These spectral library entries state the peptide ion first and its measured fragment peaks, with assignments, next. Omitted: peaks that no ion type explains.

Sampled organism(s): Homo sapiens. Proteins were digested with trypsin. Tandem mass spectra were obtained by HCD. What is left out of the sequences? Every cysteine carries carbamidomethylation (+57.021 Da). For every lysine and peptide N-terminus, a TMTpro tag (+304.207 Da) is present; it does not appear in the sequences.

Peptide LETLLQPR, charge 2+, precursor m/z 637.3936
[
112.087 [16%] Imm-R-NH3
158.092 [25%] y1-NH3+
175.119 [48%] y1+
255.145 [87%] y2-NH3+
272.172 [78%] y2+
305.216 [34%] tag ion
326.171 [11%] internal ETL-H2O
344.182 [11%] internal ETL
383.203 [12%] y3-NH3+
390.305 [21%] a1+
400.231 [19%] y3+
418.300 [39%] b1+
513.315 [15%] y4+
547.343 [32%] b2+
626.399 [16%] y5+
630.381 [16%] b3-H2O+
648.390 [75%] b3+
727.445 [78%] y6+
733.480 [16%] a4+
743.465 [14%] b4-H2O+
761.473 [100%] b4+
856.488 [40%] y7+
874.559 [61%] b5+
1002.617 [23%] b6+
]
Conf.: near certain, 99%

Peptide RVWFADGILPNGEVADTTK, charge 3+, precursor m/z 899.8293
[
120.081 [35%] Imm-F
269.124 [18%] internal PNG
305.214 [61%] tag ion
398.166 [33%] internal PNGE
420.242 [19%] y5++
451.321 [100%] y1+
540.303 [66%] b6++
552.368 [38%] y2+
568.813 [54%] b7++
625.354 [52%] b8++
625.855 [53%] b8++ isotope
653.415 [47%] y3+
681.894 [32%] b9++
682.399 [41%] b9++ isotope
768.442 [39%] y4+
839.482 [77%] y5+
938.545 [27%] y6+
1079.599 [47%] b6+
1136.609 [18%] b7+
1249.703 [26%] b8+
1334.783 [36%] a9+
1335.787 [53%] a9+ isotope
1362.783 [38%] b9+
]
Conf.: near certain, 99%

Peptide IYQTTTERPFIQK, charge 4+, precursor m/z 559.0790
[
120.081 [3%] Imm-F
136.075 [100%] Imm-Y
292.129 [4%] internal YQ
305.215 [18%] tag ion
390.305 [23%] a1+
418.300 [99%] b1+
451.321 [22%] y1+
546.846 [3%] y6++
547.348 [3%] y6++ isotope
553.369 [6%] a2+
562.353 [8%] y2-NH3+
579.380 [15%] y2+
581.363 [49%] b2+
611.368 [7%] y7++
611.869 [8%] y7++ isotope
661.891 [22%] y8++
662.393 [27%] y8++ isotope
681.430 [3%] a3+
692.464 [3%] y3+
709.422 [18%] b3+
712.415 [14%] y9++
712.917 [24%] y9++ isotope
762.939 [13%] y10++
763.440 [21%] y10++ isotope
792.460 [4%] b4-H2O+
818.460 [4%] y11-NH3++
936.583 [9%] y5+
]
Conf.: near certain, 99%